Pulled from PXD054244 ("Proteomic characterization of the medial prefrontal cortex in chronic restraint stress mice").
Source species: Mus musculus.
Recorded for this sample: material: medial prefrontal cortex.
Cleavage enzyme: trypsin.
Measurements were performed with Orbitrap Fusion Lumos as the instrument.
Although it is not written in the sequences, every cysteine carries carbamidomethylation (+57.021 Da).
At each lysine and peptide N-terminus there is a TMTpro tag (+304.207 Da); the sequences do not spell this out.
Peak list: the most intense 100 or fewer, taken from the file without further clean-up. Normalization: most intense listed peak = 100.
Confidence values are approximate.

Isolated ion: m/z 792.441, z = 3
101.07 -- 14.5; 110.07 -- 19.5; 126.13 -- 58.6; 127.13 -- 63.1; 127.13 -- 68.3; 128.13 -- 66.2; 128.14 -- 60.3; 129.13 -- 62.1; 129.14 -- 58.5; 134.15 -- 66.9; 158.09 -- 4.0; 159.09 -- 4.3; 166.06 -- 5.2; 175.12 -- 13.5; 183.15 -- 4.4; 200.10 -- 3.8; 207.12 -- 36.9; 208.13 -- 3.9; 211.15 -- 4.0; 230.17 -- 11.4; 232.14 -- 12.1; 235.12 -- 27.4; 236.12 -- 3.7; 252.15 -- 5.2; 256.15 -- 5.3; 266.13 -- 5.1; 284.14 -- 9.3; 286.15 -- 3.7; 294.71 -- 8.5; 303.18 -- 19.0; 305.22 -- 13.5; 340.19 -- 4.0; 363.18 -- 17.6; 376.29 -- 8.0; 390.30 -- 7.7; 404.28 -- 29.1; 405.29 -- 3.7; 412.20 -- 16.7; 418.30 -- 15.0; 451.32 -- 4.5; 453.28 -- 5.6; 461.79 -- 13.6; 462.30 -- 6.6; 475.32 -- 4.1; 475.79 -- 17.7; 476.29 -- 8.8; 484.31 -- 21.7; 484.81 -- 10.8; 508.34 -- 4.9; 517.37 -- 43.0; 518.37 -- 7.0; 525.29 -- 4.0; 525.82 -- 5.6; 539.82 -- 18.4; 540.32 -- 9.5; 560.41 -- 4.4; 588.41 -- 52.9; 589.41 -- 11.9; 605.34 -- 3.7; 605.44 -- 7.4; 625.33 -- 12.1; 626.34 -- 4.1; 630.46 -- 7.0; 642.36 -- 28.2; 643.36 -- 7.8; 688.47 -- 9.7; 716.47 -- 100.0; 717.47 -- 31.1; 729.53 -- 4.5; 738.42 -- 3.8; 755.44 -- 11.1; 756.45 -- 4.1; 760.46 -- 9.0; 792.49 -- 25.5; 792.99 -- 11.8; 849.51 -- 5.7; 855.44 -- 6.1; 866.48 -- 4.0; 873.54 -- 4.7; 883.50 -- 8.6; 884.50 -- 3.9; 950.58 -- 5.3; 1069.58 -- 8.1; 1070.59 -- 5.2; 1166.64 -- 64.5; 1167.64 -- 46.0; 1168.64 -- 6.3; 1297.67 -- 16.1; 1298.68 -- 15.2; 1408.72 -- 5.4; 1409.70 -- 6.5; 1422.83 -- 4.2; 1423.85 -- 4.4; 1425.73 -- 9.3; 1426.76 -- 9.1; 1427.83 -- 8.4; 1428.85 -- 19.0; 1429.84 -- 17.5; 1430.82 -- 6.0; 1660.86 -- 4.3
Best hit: VLAQPHQMPWQLPLEQR
Confidence in the match: 99%
Close rivals: none
Mods: only the fixed ones | Calculated monoisotopic mass: 2374.2904 Da | Bonds covered: 13 of 16 | Source protein: RIMS-binding protein 2 (Rimbp2, Q80U40) | Protein positions: 468-484 | Observed mass: 2374.301 Da | Order not shown by the fragments: P5-H6, P13-E15
Annotation: immonium Q (101.07); immonium H (110.07); reporter ion (126.13); reporter ion (127.13); reporter ion (127.13); reporter ion (128.13); reporter ion (128.14); reporter ion (129.13); reporter ion (129.14); reporter ion (134.15); y1-NH3 (158.09); immonium W (159.09); y1 (175.12); internal-LP-CO (183.15); internal-AQ (200.10); internal-PH-CO (207.12); internal-PH-CO 13C (208.13); internal-LP (211.15); internal-PH (235.12); internal-PH 13C (236.12); internal-PW-CO (256.15); internal-HQ (266.13); internal-PW (284.14); y2-NH3 (286.15); y2 (303.18); intact tag (305.22); internal-PLE (340.19); internal-QPH (363.18); a1 (376.29); b1 (404.28); b1 13C (405.29); internal-PWQ (412.20); b6^2 (475.79); b6^2 13C (476.29); b2 (517.37); b2 13C (518.37); internal-PWQL (525.29); b7^2 (539.82); b7^2 13C (540.32); a3 (560.41); b3 (588.41); b3 13C (589.41); b8^2 (605.34); y5-NH3 (625.33); y5-NH3 13C (626.34); y5 (642.36); y5 13C (643.36); a4 (688.47); b4 (716.47); b4 13C (717.47); y6-NH3 (738.42); y6 (755.44); y6 13C (756.45); y7-NH3 (866.48); y7 (883.50); y7 13C (884.50); b6 (950.58); y8 (1069.58); y8 13C (1070.59); y9 (1166.64); y9 13C (1167.64); y9 13C2 (1168.64); y10 (1297.67); y10 13C (1298.68); y11-NH3 (1408.72); y11 (1425.73)